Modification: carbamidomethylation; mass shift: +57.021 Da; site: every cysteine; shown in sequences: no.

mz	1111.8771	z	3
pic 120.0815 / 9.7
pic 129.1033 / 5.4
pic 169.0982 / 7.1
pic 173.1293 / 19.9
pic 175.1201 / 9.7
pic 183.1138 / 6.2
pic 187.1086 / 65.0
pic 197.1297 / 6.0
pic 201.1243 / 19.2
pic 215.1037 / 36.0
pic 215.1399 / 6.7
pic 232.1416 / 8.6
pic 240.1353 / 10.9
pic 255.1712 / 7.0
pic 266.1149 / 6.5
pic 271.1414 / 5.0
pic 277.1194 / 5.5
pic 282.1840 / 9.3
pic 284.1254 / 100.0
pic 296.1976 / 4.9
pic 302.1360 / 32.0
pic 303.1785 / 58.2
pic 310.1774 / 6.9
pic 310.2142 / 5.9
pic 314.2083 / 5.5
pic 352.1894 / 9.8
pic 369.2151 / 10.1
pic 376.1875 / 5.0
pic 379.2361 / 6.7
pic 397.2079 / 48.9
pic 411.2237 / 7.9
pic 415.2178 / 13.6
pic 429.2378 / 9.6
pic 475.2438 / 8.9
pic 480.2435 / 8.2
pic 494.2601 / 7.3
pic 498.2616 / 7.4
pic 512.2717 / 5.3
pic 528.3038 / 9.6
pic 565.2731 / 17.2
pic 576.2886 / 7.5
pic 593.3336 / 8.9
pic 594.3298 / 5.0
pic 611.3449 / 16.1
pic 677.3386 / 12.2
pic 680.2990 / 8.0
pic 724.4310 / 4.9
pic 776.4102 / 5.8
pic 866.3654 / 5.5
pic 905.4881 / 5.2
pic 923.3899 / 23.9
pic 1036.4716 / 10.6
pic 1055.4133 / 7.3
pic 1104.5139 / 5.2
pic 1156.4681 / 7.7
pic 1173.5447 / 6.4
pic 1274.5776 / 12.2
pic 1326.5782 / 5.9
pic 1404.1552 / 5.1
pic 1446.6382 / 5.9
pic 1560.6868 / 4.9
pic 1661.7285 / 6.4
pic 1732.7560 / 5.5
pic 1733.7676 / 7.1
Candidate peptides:
1. DVSLLTIDNGVFEVVATNGDTHLGGEDFDQR, probability 0.99
Modifications: none
Elemental formula: C143H221N39O53
Theoretical neutral mass: 3332.5797 Da
Mass error: +8.9 ppm
Cleavages seen: 17 of 30
From protein: Endoplasmic reticulum chaperone BiP (HSPA5, P11021)
Protein's organism: Homo sapiens
Assignments: 284.1254 is b_3-H2O, 187.1086 is a_2, 303.1785 is y_2, 397.2079 is b_4-H2O, 215.1037 is b_2, 302.1360 is b_3, 923.3899 is y_8, 173.1293 is int. SL-CO, 201.1243 is int. SL, 565.2731 is y_4, 611.3449 is b_6-H2O, 415.2178 is b_4, 1274.5776 is y_11, 1036.4716 is y_9, 120.0815 is imm(F), 175.1201 is y_1, 528.3038 is b_5, 680.2990 is y_5, 1733.7676 is y_16 isotope, 215.1399 is int. LT, 1173.5447 is y_10, 1661.7285 is y_15, 183.1138 is int. SL-H2O, 197.1297 is int. LT-H2O, 1446.6382 is y_13, 277.1194 is int. FE, 866.3654 is y_7, 1732.7560 is y_16, 314.2083 is int. SLL, 271.1414 is int. NGV, 376.1875 is int. VFE, 296.1976 is int. SLL-H2O, 1560.6868 is y_14, 724.4310 is b_7-H2O

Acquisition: Organism of origin: Homo sapiens. Precursors were fragmented using HCD.